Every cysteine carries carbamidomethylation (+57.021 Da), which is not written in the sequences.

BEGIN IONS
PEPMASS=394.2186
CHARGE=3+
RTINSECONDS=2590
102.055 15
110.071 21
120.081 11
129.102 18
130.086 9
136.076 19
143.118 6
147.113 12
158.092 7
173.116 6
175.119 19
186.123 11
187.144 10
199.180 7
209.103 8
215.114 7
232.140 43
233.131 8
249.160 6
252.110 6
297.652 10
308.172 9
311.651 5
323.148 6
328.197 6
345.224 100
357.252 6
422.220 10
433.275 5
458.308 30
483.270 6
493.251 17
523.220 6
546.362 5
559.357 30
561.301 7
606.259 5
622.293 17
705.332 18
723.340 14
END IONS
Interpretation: VAHNAETLLGR [99%]
Mods: none | Molecular formula: C50H85N17O16 | Calculated monoisotopic mass: 1179.6360 Da | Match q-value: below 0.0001
Ion assignments: imm(E) 102.06; imm(H) 110.07; a2 143.12; y1-17 158.09; y3^2 173.12; y1 175.12; internal-AH 209.10; y2-17 215.11; y2 232.14; internal-HN 252.11; b3 308.17; b6^2 311.65; internal-AHN 323.15; y3-17 328.20; y3 345.22; y4 458.31; b5 493.25; y5 559.36; b6 622.29; b7-18 705.33; b7 723.34

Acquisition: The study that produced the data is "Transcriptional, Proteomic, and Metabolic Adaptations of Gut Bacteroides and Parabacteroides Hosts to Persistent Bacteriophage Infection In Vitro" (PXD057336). For digestion, trypsin was used. The fragmentation method was HCD, and the measurements were made on Orbitrap Exploris 480.